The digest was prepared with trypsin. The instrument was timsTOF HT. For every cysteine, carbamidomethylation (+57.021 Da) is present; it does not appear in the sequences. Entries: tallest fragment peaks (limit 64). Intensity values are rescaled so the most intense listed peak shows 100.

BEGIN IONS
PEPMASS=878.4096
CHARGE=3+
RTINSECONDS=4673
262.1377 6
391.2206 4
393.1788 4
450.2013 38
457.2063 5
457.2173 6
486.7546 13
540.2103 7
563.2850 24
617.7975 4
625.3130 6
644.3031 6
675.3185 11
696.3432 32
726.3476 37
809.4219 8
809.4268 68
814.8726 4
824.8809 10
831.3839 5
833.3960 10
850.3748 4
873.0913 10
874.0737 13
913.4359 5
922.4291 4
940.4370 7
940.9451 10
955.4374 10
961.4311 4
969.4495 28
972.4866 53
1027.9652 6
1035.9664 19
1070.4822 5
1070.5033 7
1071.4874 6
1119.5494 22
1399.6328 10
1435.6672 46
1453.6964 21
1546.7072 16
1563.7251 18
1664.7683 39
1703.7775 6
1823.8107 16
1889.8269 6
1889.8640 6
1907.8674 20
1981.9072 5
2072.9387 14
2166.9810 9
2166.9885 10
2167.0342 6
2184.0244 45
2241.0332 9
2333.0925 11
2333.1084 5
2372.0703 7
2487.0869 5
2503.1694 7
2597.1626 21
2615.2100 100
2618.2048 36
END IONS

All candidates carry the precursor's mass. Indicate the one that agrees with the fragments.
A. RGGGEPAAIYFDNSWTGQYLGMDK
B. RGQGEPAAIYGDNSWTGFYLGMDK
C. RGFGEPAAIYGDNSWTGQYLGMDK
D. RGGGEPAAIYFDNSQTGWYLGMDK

RGGGEPAAIYFDNSQTGWYLGMDK (D). Series b and y, matched ions: 22 for A, 15 for B, 16 for C and 25 for D.

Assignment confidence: 0.99
Identified fragments:
- y2, 262.1377
- y3, 393.1788
- y4, 450.2013
- b5, 457.2173
- b10^2, 486.7546
- int(YFDN), 540.2103
- y5, 563.2850
- b12^2, 617.7975
- b7, 625.3130
- b8, 696.3432
- y6, 726.3476
- b9, 809.4268
- y8, 969.4495
- b10, 972.4866
- b19^2, 1035.9664
- y9, 1070.5033
- b11, 1119.5494
- y12, 1399.6328
- b14, 1435.6672
- b15-17, 1546.7072
- b15, 1563.7251
- b16, 1664.7683
- b17-18, 1703.7775
- b18-18, 1889.8640
- b18, 1907.8674
- b20-17, 2166.9885
- b20, 2184.0244
- b21, 2241.0332
- b22, 2372.0703
- b23, 2487.0869